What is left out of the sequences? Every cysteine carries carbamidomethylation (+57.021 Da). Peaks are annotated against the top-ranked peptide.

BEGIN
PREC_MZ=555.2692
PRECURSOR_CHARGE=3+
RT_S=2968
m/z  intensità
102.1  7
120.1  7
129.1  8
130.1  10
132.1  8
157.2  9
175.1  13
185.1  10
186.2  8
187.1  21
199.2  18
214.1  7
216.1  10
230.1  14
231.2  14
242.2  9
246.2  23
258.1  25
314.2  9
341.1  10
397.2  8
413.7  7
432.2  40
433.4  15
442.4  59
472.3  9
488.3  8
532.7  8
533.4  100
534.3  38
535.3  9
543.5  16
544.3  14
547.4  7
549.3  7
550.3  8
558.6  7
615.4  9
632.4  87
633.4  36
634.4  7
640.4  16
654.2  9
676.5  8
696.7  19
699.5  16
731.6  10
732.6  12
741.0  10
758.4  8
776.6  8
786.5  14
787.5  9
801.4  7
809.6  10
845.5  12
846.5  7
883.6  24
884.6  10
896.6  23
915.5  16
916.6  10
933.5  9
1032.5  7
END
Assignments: 175.1: y1+ +R | 246.2: y2+ +A | 432.2: y4+ +GE | 533.4: y5+ +T | 632.4: y6+ +V | 845.5: y8+ +NV | 258.1: b2+ +AW | 488.3: b4+ +TE | 933.5: b8+ | 1032.5: b9+ +V | 157.2: y1-H2O+ | 341.1: b3-H2O+ | 801.4: b7-H2O+ | 230.1: a2+ | 549.3: prec-H2O+++ | 433.4: y4+ isotope | 534.3: y5+ isotope | 633.4: y6+ isotope | 846.5: y8+ isotope
Match: AWTETTENVVTGEAR
Probability correct: 0.99
Modifications: none | Chemical formula: C70H110N20O27 | Theoretical neutral mass: 1662.7849 Da | Precursor mass error: +0.5 ppm | Explained intensity: 46% | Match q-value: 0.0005

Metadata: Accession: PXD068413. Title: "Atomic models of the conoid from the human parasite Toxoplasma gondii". The sample was taken from Toxoplasma gondii. Protease: trypsin. Instrument | Orbitrap Eclipse. Fragments were measured at unit resolution, so match them within 0.5 m/z.